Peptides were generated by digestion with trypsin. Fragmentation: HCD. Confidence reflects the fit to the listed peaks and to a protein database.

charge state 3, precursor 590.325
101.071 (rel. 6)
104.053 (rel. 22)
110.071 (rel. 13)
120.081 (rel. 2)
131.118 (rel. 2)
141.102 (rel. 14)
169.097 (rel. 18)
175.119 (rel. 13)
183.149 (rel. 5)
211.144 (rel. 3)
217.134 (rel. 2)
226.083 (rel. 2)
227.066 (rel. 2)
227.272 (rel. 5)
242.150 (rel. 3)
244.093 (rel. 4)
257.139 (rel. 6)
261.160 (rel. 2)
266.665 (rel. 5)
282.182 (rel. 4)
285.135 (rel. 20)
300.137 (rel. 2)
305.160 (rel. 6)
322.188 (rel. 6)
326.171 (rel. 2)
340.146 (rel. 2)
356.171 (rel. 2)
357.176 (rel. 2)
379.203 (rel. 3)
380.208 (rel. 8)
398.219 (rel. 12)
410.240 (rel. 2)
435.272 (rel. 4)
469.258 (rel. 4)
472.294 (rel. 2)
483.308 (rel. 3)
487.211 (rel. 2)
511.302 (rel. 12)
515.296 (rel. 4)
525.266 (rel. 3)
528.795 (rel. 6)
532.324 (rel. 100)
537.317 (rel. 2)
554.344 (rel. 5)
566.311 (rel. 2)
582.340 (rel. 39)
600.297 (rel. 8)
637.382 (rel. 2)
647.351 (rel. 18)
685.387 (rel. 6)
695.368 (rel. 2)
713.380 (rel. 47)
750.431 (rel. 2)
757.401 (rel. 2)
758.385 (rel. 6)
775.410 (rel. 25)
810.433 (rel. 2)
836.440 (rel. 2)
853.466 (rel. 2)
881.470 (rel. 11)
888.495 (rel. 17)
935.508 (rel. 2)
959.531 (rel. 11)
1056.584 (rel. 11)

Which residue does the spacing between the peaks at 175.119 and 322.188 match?
The match is phenylalanine (F): gap 147.069, residue mass 147.068.

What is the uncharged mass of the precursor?
1767.953 Da = 3 × (m/z − 1.00728).

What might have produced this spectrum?
HFLIAMPALQDPIFR
Reliability: 0.99

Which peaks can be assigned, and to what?
y(1): 175.119
y(2): 322.188
y(3): 435.272
y(4): 532.324
y(4)^2+: 266.665
y(5): 647.351
y(6): 775.410
y(7): 888.495
y(8): 959.531
y(9): 1056.584
y(9)^2+: 528.795
b(2): 285.135
b(3): 398.219
b(4): 511.302
b(5): 582.340
b(6): 713.380
b(7): 810.433
b(8): 881.470
y(2)-17: 305.160
y(4)-17: 515.296
y(6)-18: 757.401
y(6)-17: 758.385
y(6)-18^2+: 379.203
b(3)-18: 380.208
b(6)-18: 695.368
a(2): 257.139
a(4): 483.308
a(5): 554.344
a(6): 685.387
PA-28 internal: 141.102
PA internal: 169.097
PI-28 internal: 183.149
PI internal: 211.144
LQ internal: 242.150
QD internal: 244.093
FL internal: 261.160
PAL internal: 282.182
AMP internal: 300.137
DPI internal: 326.171
LQD internal: 357.176
PALQ internal: 410.240
PALQD internal: 525.266
imm. Q: 101.071
imm. M: 104.053
imm. H: 110.071
imm. F: 120.081

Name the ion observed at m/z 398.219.
Ion: b(3). m/z: 398.219. Corresponds to the first 3 residues (HFL), charge 1+.

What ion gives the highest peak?
m/z 532.324 is assigned as y(4), that is, the last 4 residues (PIFR), charge 1+.

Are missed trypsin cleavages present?
None present.